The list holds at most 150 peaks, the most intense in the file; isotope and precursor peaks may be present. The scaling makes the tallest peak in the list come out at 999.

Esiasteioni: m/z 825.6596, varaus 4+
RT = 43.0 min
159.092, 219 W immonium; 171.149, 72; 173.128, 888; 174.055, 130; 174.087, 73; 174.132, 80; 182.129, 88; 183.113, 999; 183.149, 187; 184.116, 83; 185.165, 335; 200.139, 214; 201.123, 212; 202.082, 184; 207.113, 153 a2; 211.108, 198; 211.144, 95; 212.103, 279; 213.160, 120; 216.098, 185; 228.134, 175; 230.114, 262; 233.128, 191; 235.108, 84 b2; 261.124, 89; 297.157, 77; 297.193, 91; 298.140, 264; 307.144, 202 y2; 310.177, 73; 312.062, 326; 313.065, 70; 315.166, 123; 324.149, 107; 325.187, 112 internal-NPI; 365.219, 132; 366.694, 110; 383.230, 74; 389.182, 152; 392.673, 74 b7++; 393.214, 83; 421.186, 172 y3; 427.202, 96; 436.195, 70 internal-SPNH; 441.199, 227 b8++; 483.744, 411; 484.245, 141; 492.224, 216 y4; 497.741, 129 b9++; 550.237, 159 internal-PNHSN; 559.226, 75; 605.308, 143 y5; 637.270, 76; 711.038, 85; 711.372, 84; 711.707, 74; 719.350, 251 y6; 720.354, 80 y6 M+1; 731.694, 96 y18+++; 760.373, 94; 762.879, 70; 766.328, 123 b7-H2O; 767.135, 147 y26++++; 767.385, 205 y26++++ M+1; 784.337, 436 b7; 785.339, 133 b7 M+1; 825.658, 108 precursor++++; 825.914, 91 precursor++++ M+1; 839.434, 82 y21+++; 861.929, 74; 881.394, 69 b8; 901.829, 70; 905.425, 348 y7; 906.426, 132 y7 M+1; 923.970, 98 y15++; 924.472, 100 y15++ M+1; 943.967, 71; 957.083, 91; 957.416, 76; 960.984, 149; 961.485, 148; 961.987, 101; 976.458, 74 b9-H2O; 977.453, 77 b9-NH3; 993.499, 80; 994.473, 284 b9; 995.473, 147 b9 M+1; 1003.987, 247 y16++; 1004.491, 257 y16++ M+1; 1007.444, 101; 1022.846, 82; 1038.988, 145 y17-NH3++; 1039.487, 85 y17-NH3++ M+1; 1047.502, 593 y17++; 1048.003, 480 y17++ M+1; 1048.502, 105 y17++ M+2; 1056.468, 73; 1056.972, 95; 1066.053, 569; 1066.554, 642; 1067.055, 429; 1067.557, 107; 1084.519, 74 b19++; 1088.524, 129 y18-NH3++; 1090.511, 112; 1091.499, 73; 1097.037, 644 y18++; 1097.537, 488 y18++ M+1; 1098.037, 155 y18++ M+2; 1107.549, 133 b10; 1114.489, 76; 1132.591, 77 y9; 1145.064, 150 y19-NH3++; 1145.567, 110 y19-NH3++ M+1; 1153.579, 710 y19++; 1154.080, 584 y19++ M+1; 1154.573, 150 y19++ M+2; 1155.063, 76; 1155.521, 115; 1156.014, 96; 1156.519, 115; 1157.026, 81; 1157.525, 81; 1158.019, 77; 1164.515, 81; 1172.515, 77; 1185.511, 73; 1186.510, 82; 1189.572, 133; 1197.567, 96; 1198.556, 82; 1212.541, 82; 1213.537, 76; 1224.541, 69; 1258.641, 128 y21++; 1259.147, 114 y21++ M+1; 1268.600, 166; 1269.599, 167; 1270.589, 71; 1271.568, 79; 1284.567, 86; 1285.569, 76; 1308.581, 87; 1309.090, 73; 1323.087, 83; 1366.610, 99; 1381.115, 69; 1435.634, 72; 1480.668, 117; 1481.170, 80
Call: FSPNHSNPIIVSC[+57.0215]GWDRTVKVWNLANC[+57.0215]K
P(correct): 0.99
Explained intensity: 43%
Cleavages seen: 15 of 27
Protein match: Small ribosomal subunit protein RACK1 (Rack1, O18640)
Taxon: Drosophila melanogaster
Precursor neutral mass: 3298.609 Da
Order taken from the database: F1-S2, P3-N7, G14-V19, K20-V21, C27-K28

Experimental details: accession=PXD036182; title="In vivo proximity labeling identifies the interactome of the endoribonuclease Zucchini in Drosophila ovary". The sample is from Drosophila melanogaster. Experimental condition: material: ovary; genotype: transgenic Zucchini-TurboID; treatment: bait: Zucchini-TurboID; extract: streptavidin-enriched biotinylated peptides. Digestion protease: trypsin. Tandem mass spectra were obtained on Orbitrap Eclipse by means of HCD fragmentation.